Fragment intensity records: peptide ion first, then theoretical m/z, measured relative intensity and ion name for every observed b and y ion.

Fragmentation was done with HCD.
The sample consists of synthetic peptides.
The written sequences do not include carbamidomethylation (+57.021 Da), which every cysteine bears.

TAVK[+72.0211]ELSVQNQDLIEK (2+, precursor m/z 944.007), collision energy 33
[
1. 147.1128	24.6 y1
2. 173.0921	47.9 b2
3. 272.1605	19.0 b3
4. 276.1554	26.3 y2
5. 389.2395	23.9 y3
6. 472.2766	34.2 b4
7. 502.3235	23.1 y4
8. 601.3192	28.7 b5
9. 617.3505	23.6 y5
10. 714.4033	11.0 b6
11. 745.4091	10.9 y6
12. 808.4305	6.7 y13^2
13. 859.4520	32.2 y7
14. 987.5106	53.8 y8
15. 1086.5790	42.9 y9
16. 1173.6110	100.0 y10
17. 1286.6951	73.2 y11
18. 1415.7377	49.8 y12
19. 1615.8538	10.8 y13
]

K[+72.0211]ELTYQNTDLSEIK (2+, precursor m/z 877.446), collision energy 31
[
1. 147.1128	15.0 y1
2. 260.1969	15.3 y2
3. 330.1660	100.0 b2
4. 389.2395	4.9 y3
5. 403.2187	0.4 y7^2
6. 443.2500	54.3 b3
7. 476.2715	21.4 y4
8. 524.2695	2.0 y9^2
9. 525.7587	0.1 b8^2
10. 544.2977	11.6 b4
11. 583.2722	1.0 b9^2
12. 589.3555	18.5 y5
13. 605.8011	1.4 y10^2
14. 656.3250	0.2 y11^2
15. 704.3825	8.8 y6
16. 707.3610	5.3 b5
17. 712.8670	0.8 y12^2
18. 777.3883	0.1 y13^2
19. 804.3936	1.0 b13^2
20. 805.4302	14.0 y7
21. 835.4196	4.1 b6
22. 919.4731	34.3 y8
23. 949.4625	1.4 b7
24. 1047.5317	25.5 y9
25. 1050.5103	0.4 b8
26. 1165.5371	2.6 b9
27. 1210.5950	37.9 y10
28. 1278.6212	0.7 b10
29. 1311.6427	36.9 y11
30. 1365.6532	0.4 b11
31. 1424.7268	28.4 y12
32. 1553.7693	3.6 y13
]

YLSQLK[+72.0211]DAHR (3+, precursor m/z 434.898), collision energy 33
[
1. 156.5926	2.9 y2^2
2. 175.1190	56.5 y1
3. 192.1111	2.3 y3^2
4. 277.1547	11.1 b2
5. 312.1779	25.1 y2
6. 349.6826	11.0 y5^2
7. 383.2150	63.2 y3
8. 406.2247	12.9 y6^2
9. 470.2540	2.6 y7^2
10. 496.2584	2.0 b8^2
11. 498.2419	82.9 y4
12. 513.7700	11.8 y8^2
13. 570.3120	1.2 y9^2
14. 698.3580	92.4 y5
15. 811.4421	100.0 y6
16. 939.5007	6.7 y7
17. 1026.5327	7.8 y8
]

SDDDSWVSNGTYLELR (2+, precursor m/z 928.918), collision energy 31
[
1. 175.1190	29.1 y1
2. 203.0663	16.9 b2
3. 288.2030	21.0 y2
4. 318.0932	17.8 b3
5. 417.2456	12.6 y3
6. 433.1201	15.8 b4
7. 483.2562	2.1 y8^2
8. 520.1522	17.7 b5
9. 530.3297	10.5 y4
10. 576.3064	0.4 y10^2
11. 693.3930	11.3 y5
12. 706.2314	8.9 b6
13. 794.4407	5.0 y6
14. 805.2999	4.0 b7
15. 851.4622	20.8 y7
16. 892.3319	1.4 b8
17. 965.5051	23.1 y8
18. 1052.5371	100.0 y9
19. 1151.6055	58.3 y10
20. 1337.6848	9.0 y11
21. 1424.7168	4.4 y12
22. 1539.7438	0.4 y13
23. 1654.7708	0.2 y14
]